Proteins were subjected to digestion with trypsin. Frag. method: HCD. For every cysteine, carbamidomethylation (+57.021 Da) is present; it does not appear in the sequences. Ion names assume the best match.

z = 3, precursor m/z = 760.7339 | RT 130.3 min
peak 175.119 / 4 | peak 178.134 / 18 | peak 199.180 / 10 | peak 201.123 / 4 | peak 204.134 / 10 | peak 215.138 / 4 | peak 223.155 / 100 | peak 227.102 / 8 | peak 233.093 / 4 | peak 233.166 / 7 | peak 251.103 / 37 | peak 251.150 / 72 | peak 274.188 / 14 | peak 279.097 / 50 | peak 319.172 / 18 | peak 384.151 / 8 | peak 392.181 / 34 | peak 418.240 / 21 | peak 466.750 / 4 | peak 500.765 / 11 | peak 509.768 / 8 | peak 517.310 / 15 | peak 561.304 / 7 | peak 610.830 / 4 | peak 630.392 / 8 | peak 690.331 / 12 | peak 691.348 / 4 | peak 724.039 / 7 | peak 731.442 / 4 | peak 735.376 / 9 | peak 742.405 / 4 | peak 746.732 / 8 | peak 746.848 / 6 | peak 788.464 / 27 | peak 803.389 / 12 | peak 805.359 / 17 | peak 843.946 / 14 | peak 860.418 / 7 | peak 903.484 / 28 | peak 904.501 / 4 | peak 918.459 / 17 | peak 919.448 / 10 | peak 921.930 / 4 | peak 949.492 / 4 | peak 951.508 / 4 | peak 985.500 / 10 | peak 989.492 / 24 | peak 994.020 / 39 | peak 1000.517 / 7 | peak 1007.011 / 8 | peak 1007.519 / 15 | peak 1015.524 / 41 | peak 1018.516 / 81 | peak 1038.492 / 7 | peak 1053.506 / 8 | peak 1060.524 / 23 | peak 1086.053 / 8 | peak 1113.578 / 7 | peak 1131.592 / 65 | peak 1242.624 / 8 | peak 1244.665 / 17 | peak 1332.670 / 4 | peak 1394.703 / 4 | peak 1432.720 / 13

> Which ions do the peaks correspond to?
* 1018.516 = b9-H2O
* 994.020 = y19++
* 989.492 = y9
* 1060.524 = y10
* 805.359 = y7
* 1244.665 = y12
* 918.459 = y8
* 1432.720 = y14
* 690.331 = y6
* 204.134 = y2
* 985.500 = y19-NH3++
* 735.376 = b6
* 509.768 = b9-H2O++
* 561.304 = y5
* 466.750 = b8-NH3++
* 949.492 = b8
* 610.830 = b11++

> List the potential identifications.
(carb)-HIPESKLTSLAAALDENKDGK (0.95)

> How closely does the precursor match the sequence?
The calculated value is m/z 760.7325, and the resulting error is +1.8 ppm.